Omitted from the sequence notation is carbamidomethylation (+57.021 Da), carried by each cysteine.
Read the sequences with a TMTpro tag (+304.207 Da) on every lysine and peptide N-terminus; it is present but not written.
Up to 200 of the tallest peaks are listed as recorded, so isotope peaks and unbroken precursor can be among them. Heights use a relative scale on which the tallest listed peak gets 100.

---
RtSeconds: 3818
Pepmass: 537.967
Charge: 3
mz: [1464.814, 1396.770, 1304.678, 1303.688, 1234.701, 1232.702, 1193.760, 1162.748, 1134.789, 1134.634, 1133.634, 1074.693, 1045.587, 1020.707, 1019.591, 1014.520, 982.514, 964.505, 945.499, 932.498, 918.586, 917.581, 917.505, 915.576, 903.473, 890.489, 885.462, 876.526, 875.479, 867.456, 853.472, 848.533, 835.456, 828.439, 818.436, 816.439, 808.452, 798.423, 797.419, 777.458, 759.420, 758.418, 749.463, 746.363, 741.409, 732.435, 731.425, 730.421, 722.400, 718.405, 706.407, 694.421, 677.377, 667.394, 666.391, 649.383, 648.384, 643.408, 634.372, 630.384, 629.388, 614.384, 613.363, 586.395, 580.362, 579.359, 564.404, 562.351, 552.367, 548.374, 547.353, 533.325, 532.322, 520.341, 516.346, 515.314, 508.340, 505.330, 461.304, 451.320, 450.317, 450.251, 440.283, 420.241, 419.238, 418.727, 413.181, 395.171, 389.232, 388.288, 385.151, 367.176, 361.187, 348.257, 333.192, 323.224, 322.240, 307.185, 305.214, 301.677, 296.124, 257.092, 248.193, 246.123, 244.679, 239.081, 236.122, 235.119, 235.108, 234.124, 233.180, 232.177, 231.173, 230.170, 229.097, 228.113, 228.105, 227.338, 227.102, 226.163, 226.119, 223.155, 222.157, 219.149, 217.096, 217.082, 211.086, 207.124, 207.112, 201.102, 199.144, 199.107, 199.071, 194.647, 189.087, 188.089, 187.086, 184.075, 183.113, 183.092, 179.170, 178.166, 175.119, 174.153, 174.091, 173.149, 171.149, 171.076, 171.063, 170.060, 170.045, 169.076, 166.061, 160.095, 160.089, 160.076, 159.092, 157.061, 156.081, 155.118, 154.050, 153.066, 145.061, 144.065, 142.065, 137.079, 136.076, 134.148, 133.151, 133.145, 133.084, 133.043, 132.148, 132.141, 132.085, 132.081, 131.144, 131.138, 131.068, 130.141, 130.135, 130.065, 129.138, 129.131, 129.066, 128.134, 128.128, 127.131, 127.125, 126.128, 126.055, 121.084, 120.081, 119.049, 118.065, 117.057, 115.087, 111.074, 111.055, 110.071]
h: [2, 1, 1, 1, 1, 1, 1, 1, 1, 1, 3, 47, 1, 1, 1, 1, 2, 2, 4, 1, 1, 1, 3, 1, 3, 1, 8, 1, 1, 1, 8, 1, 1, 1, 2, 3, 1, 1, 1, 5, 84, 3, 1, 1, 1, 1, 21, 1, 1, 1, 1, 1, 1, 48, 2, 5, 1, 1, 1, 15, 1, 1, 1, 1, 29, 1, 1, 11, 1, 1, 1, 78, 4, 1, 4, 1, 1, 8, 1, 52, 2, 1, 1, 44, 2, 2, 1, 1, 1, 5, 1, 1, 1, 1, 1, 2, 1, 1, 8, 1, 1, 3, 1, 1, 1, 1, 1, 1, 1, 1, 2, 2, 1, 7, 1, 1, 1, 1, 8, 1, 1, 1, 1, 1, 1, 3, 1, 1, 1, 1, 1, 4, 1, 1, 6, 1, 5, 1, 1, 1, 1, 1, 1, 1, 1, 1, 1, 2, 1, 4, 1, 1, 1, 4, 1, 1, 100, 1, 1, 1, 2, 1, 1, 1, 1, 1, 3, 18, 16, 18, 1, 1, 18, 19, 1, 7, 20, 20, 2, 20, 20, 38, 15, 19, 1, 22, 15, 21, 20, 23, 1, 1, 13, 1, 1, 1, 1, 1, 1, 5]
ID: DLPEWSEK
Certainty: 99%
Modifications: only the fixed ones
Calculated mass: 1610.8801 Da
Cleavages seen: 7 of 7
Assigned peaks: 159.092 immonium W | 759.420 b4+ | 533.325 b2+ | 451.320 y1+ | 667.394 y3+ | 420.241 b1+ | 580.362 y2+ | 126.128 tag reporter | 128.134 tag reporter | 731.425 a4+ | 127.131 tag reporter | 130.135 tag reporter | 131.144 tag reporter | 130.141 tag reporter | 127.125 tag reporter | 131.138 tag reporter | 129.131 tag reporter | 132.141 tag reporter | 133.145 tag reporter | 134.148 tag reporter | 132.148 tag reporter | 133.151 tag reporter | 630.384 b3+ | 128.128 tag reporter | 129.138 tag reporter | 562.351 y2-H2O+ | 305.214 cleaved tag | 853.472 y4+ | 505.330 a2+ | 227.102 PE internal | 189.087 SE-CO internal | 649.383 y3-H2O+ | 160.095 immonium W isotope | 199.107 PE-CO internal | 945.499 b5+ | 917.505 a5+ | 217.082 SE internal | 964.505 y5-H2O+ | 418.727 y4-NH3++ | 982.514 y5+ | 1014.520 b6-H2O+ | 835.456 y4-H2O+ | 199.071 SE-H2O internal | 226.163 y1++ | 413.181 PEW internal | 732.435 a4+ isotope | 395.171 PEW-H2O internal | 741.409 b4-H2O+ | 515.314 b2-H2O+ | 228.105 PE internal isotope

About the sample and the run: The sample was sourced from Rattus norvegicus. Recorded for this sample: material: hippocampus; time: young adult (8 weeks old at start); tmt mix: ethanol gavage and water gavage rats; fraction: 21. Digest: trypsin. What were the spectra measured on? Q Exactive HF.